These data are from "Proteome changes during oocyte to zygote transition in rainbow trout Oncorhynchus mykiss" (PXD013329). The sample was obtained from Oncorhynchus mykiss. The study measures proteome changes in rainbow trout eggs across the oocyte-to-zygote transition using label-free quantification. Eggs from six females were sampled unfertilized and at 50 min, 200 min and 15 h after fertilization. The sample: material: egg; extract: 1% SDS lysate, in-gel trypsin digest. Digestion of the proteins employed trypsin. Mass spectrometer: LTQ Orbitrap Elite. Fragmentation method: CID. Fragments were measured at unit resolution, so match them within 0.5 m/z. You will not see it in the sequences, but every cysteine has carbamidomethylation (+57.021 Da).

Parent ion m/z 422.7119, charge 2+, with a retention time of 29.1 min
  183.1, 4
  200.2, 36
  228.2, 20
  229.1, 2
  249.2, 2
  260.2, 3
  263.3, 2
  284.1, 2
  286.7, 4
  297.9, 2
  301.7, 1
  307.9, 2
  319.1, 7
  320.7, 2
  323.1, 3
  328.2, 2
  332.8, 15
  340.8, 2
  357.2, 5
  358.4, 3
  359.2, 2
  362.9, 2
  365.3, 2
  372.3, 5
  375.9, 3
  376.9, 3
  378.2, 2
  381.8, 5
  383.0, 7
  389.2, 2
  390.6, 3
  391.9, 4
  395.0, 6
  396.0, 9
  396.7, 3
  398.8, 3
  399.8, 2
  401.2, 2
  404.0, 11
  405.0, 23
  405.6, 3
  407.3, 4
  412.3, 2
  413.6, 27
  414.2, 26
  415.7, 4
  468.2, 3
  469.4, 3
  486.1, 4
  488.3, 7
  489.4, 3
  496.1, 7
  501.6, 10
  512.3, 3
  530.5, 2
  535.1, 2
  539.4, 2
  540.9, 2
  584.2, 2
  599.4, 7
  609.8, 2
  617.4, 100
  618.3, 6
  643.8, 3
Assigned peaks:
y3 +PSR: 359.2
y4 +E: 488.3
y5 +E: 617.4
b2 +NI: 228.2
b3 +E: 357.2
y5-H2O: 599.4
b4-H2O: 468.2
a2: 200.2
p-H2O^2+: 413.6
y4 isotope: 489.4
y5 isotope: 618.3
Best match: NIEEPSR (0.85); else anything else (0.15)
Calculated monoisotopic mass: 843.4086 Da | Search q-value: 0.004 | Observed mass: 843.409 Da